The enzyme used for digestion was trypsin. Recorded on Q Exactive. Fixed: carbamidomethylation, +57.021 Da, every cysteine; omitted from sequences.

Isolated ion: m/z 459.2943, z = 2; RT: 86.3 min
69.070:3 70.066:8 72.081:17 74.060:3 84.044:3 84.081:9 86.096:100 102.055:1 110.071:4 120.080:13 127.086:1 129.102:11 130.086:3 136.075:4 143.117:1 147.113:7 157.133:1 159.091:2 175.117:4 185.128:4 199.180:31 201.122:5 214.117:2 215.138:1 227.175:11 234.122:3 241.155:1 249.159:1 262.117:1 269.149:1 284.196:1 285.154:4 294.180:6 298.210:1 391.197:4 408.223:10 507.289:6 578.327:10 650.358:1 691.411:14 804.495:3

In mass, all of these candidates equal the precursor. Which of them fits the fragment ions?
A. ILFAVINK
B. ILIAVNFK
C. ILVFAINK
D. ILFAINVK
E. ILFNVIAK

Selected: B, ILIAVNFK. Matches (b and y ions) = 4 for A, 8 for B, 4 for C, 4 for D and 4 for E.

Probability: 99%
Annotated peaks: {"147.113": "y1", "294.180": "y2", "408.223": "y3", "507.289": "y4", "578.327": "y5", "691.411": "y6", "804.495": "y7", "227.175": "b2", "129.102": "y1-H2O", "130.086": "y1-NH3", "391.197": "y3-NH3", "199.180": "a2", "157.133": "internal IA-CO", "185.128": "internal IA", "214.117": "internal VN", "234.122": "internal NF-CO", "262.117": "internal NF", "284.196": "internal IAV", "285.154": "internal AVN", "298.210": "internal LIA", "72.081": "immonium V", "84.081": "immonium K-NH3", "86.096": "immonium L/I", "120.080": "immonium F"}